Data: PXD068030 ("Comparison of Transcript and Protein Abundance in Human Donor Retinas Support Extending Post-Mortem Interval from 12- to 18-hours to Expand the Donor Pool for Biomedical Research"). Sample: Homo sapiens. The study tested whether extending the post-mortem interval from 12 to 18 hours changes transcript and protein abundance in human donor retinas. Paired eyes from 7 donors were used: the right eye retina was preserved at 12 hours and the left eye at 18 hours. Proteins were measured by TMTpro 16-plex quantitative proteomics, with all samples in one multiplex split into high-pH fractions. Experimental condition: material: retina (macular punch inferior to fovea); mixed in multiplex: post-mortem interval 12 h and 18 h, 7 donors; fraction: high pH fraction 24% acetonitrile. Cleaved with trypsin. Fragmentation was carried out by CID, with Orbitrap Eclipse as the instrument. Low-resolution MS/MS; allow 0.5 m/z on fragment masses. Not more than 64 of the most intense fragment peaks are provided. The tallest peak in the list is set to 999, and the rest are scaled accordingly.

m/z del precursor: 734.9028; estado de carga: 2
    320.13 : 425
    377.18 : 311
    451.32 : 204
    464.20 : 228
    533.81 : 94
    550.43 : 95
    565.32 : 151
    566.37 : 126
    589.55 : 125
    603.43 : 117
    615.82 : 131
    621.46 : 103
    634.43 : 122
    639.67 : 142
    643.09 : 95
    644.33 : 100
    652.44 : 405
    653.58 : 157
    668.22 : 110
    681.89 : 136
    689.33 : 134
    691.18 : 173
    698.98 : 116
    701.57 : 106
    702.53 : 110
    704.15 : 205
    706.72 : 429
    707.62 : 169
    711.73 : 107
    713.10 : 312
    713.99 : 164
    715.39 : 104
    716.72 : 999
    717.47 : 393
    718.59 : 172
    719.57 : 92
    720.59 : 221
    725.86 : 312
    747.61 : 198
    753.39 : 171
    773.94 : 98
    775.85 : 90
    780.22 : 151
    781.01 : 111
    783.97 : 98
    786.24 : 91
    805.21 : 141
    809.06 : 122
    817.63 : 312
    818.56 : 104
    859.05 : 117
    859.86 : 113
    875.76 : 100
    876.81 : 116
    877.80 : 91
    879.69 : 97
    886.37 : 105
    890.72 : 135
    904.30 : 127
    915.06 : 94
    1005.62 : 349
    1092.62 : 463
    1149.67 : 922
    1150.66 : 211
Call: [TMTpro]-GGALLTSTSGPGF - confident, 99%
Modified residues: a TMTpro tag on the N-terminus
Molecular formula: C59[13C]7H106N14[15N]2O21
Theoretical neutral mass: 1467.7894 Da
Cleavages seen: 7 of 12
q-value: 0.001
Protein match: Erlin-2 (ERLIN2, O94905)
Neutral mass: 1467.791 Da
Residues whose order the peaks leave open: G1-L4, P11-F13
Peak assignments: 320.13 -> y3, 377.18 -> y4, 464.20 -> y5, 565.32 -> y6, 603.43 -> b4, 652.44 -> y7, 653.58 -> y7 isotope, 725.86 -> parent-H2O²⁺, 753.39 -> y8, 817.63 -> b6, 818.56 -> b6 isotope, 1005.62 -> b8, 1092.62 -> b9, 1149.67 -> b10, 1150.66 -> b10 isotope